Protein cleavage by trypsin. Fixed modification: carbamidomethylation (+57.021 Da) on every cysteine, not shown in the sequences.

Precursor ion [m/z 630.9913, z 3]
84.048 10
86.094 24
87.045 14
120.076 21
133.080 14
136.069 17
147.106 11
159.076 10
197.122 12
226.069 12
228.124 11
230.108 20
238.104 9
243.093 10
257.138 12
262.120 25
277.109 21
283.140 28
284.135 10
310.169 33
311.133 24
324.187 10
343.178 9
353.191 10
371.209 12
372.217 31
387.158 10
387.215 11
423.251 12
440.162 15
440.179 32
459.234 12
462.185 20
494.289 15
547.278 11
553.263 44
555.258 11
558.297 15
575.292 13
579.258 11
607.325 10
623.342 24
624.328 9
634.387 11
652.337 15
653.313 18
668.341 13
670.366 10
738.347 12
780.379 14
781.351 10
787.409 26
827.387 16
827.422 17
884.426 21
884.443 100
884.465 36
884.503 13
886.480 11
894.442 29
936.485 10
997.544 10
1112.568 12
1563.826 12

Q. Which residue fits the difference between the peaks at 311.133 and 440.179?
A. Observed 129.046, residue mass 129.043, matched to glutamate (E).

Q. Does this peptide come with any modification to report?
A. None.

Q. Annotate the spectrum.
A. 86.094 imm L/I, 283.140 a2, 310.169 y2, 311.133 b2, 423.251 y3, 440.179 b3, 494.289 y4, 547.278 y10-18^2, 553.263 b4, 623.342 y5, 652.337 b5, 780.379 b6, 827.422 y7, 884.443 y8, 894.442 b7, 997.544 y9, 1563.826 y14-17

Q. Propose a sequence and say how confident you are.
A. YFELVQNLGGFEALYK (99%)

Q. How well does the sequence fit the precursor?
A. The theoretical value, m/z 630.9927, yields a relative error of -2.3 ppm.

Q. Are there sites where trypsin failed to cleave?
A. The peptide contains none.

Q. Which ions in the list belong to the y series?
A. y2, y3, y4, y5, y7, y8 and y9.